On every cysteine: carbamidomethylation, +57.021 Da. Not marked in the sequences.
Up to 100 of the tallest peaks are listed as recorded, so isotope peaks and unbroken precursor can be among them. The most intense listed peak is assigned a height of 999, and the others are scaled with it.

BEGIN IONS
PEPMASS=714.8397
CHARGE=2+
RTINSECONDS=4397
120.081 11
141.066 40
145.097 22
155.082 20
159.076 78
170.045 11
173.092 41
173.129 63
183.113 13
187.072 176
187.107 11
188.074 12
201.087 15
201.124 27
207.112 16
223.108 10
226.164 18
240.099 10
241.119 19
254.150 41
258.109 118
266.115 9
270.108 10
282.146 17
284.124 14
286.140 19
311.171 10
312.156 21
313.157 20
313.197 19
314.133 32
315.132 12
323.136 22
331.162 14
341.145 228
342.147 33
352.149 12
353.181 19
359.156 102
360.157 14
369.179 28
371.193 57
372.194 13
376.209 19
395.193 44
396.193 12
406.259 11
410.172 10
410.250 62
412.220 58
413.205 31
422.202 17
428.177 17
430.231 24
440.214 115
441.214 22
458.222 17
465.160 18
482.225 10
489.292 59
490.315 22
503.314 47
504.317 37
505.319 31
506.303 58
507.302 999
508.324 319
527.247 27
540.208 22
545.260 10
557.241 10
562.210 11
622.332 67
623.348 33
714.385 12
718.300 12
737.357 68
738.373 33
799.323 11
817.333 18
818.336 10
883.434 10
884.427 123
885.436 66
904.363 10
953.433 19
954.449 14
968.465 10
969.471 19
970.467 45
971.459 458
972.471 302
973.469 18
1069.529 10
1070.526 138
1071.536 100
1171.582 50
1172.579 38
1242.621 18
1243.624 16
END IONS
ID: GEATVSFDDPPSAK(+8)
Confidence: 0.99
Calculated mass: 1427.6660 Da
Cleavages seen: 11 of 13
Neutral mass: 1427.665 Da
Identified fragments: 120.081 F immonium, 145.097 AT-CO internal, 155.082 AT-H2O internal, 159.076 a(2), 173.092 AT internal, 173.129 TV-CO internal, 183.113 TV-H2O internal, 187.072 b(2), 187.107 VS internal, 188.074 b(2) isotope, 201.087 EA internal, 201.124 TV internal, 226.164 y(2), 240.099 b(3)-H2O, 258.109 b(3), 282.146 PPS internal, 313.197 y(3), 331.162 a(4), 341.145 b(4)-H2O, 342.147 b(4)-H2O isotope, 353.181 PPSA internal, 359.156 b(4), 360.157 b(4) isotope, 369.179 y(7)++, 410.250 y(4), 430.231 a(5), 440.214 b(5)-H2O, 441.214 b(5)-H2O isotope, 458.222 b(5), 465.160 SFDD internal, 489.292 y(5)-H2O, 507.302 y(5), 527.247 b(6)-H2O, 545.260 b(6), 622.332 y(6), 737.357 y(7), 884.427 y(8), 885.436 y(8) isotope, 904.363 b(9)-H2O, 971.459 y(9), 972.471 y(9) isotope, 973.469 y(9) 2nd isotope, 1070.526 y(10), 1071.536 y(10) isotope, 1171.582 y(11), 1172.579 y(11) isotope, 1242.621 y(12), 1243.624 y(12) isotope

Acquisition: Derived from Homo sapiens. The study captures proteins bound to CGG repeat RNA inside cells to find regulators of repeat-associated non-AUG (RAN) translation in FXTAS. HEK293T cells were SILAC-labelled, with light cells expressing a PP7-tagged AUG-nLuc control RNA, medium cells a CGG100 repeat RNA and heavy cells a GGGGCC70 repeat RNA. Tagged RNAs were pulled down via FLAG-tagged PP7 coat protein under basal conditions or after thapsigargin-induced stress, in two independent experiments. Conditions of this sample: strain: HEK293T; material: cells; extract: FLAG pull-down of PP7-tagged RNA. Enzymatic digestion was performed using trypsin. Instrument: Orbitrap Fusion, HCD.